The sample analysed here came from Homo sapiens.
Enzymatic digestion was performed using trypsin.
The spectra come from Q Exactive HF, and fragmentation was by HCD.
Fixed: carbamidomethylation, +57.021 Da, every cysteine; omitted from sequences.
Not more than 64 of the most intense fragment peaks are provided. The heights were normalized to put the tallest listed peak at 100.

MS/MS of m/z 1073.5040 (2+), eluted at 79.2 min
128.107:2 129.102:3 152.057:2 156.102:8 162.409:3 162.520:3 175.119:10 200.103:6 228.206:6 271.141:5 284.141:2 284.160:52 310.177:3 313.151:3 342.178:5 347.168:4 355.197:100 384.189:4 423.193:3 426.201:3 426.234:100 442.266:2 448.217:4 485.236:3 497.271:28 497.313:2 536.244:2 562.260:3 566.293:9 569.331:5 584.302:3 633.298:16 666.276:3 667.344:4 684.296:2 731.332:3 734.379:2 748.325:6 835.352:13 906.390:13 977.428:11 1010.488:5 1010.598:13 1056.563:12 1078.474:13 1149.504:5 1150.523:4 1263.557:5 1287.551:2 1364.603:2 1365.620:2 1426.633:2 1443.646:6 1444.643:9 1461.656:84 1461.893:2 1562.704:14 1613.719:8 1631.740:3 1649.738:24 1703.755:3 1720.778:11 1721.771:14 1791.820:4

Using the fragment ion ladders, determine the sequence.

The neutral mass is 2144.993 Da for the 2+ precursor at m/z 1073.5040.

y ions in order from the C-terminus, measured from water plus a proton (19.018):
y1 175.119: +156.101 = R
y3 347.168: +172.049 = a mass that would fit D + G
y4 448.217: +101.049 = T
y5 562.260: +114.043 = N
y6 633.298: +71.038 = A
y7 748.325: +115.027 = D
y8 835.352: +87.027 = S
y9 906.390: +71.038 = A
y10 977.428: +71.038 = A
y11 1078.474: +101.046 = T
y12 1149.504: +71.030 = A
y13 1263.557: +114.053 = N
y14 1364.603: +101.046 = T
y15 1461.656: +97.053 = P
y16 1562.704: +101.048 = T
y17 1649.738: +87.034 = S
y18 1720.778: +71.040 = A
y19 1791.820: +71.042 = A
The whole peptide (MH+) lies 354.18 above the last y ion, matching a gap (residues unknown)

b ions: N-terminus first, starting mass one proton (1.007):
b1 156.102: +155.095 = L/I with the terminal +42.01
b2 284.160: +128.058 = Q
b3 355.197: +71.037 = A
b4 426.234: +71.037 = A
b5 497.271: +71.037 = A
b6 584.302: +87.031 = S

So far the sequence reads [Acetyl]-LQAAASTPTNATAASDANT[172.049 Da]R, with masses in place of the unread parts. Any L could be I.

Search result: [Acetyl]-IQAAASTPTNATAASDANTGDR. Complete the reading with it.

172.049 Da is GD, whose residues add up to 172.048.
The whole peptide comes to 2144.993 Da, against 2144.993 measured.

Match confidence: 0.90
What each peak is:
y1 175.119
y3 347.168
y4 448.217
y5 562.260
y6 633.298
y7 748.325
y8 835.352
y9 906.390
y10 977.428
y11 1078.474
y12 1149.504
y13 1263.557
y14 1364.603
y15 1461.656
y15^2 731.332
y16 1562.704
y17 1649.738
y18 1720.778
y19 1791.820
b1 156.102
b2 284.160
b3 355.197
b4 426.234
b5 497.271
b6 584.302
y15-H2O 1443.646
y17-H2O 1631.740
y18-NH3 1703.755
b6-H2O 566.293
b7-H2O 667.344
a1 128.107
int. QA 200.103
int. QAA 271.141
int. PTN 313.151
int. QAAA 342.178
int. PTNA 384.189
int. PTNAT 485.236
y15-H2O+i 1444.643
y18+i 1721.771